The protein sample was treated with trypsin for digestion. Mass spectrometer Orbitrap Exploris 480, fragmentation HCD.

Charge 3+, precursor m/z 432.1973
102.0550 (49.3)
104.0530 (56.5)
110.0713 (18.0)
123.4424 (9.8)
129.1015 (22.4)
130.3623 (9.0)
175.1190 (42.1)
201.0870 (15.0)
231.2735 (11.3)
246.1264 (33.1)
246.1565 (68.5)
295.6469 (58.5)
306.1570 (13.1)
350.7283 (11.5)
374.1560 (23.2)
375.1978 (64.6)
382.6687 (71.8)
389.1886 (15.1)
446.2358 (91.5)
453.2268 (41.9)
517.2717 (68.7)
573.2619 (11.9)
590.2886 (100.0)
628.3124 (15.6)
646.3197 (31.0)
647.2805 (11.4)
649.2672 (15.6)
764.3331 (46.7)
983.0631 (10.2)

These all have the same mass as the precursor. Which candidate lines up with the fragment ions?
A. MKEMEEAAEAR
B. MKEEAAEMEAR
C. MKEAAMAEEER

Candidate A.

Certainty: confident
What each peak is: 102.06 is immonium E, 104.05 is immonium M, 175.12 is y(1), 201.09 is int. EA, 246.16 is y(2), 375.20 is y(3), 389.19 is b(3), 446.24 is y(4), 517.27 is y(5), 573.26 is y(10)-H2O 2+, 628.31 is y(6)-H2O, 646.32 is y(6), 649.27 is b(5)